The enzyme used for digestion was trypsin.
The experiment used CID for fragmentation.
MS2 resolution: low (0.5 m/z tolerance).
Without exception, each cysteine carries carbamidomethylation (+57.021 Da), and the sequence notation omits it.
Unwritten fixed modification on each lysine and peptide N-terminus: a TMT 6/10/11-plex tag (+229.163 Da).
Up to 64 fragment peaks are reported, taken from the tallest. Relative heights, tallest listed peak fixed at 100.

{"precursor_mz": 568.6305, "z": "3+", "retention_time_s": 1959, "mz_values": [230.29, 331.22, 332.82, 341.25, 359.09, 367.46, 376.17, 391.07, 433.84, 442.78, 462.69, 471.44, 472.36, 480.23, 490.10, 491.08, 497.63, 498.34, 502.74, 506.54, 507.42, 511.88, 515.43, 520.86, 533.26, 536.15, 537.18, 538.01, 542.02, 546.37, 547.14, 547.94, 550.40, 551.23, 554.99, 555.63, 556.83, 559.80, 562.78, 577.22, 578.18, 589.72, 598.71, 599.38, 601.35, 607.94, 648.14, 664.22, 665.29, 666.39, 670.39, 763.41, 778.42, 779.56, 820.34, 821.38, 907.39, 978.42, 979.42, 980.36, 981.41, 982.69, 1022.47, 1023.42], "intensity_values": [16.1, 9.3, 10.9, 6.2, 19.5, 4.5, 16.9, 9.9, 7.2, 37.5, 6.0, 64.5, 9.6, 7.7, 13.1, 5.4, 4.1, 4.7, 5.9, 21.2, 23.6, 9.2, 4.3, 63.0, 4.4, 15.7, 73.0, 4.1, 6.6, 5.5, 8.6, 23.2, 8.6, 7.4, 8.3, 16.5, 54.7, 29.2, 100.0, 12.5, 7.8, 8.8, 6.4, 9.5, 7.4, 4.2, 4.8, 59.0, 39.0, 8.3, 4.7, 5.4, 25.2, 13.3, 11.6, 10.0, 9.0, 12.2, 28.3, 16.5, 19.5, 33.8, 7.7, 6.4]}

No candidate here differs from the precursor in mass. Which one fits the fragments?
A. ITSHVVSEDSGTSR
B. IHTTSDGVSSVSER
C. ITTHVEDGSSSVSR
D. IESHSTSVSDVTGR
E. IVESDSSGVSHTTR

B (IHTTSDGVSSVSER). Matched b and y fragment ions: 5 for A, 15 for B, 6 for C, 8 for D and 3 for E.

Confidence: firm
Identified fragments: 332.82 -> y6++ or b4-H2O++ | 391.07 -> y3 | 442.78 -> b6++ | 471.44 -> b7++ | 480.23 -> b2 | 490.10 -> y4 | 491.08 -> y4 isotope | 502.74 -> y10-H2O++ | 511.88 -> y10++ or b8-H2O++ | 520.86 -> b8++ | 577.22 -> y5 | 598.71 -> b10-H2O++ | 607.94 -> b10++ | 664.22 -> y6 | 763.41 -> y7 | 820.34 -> y8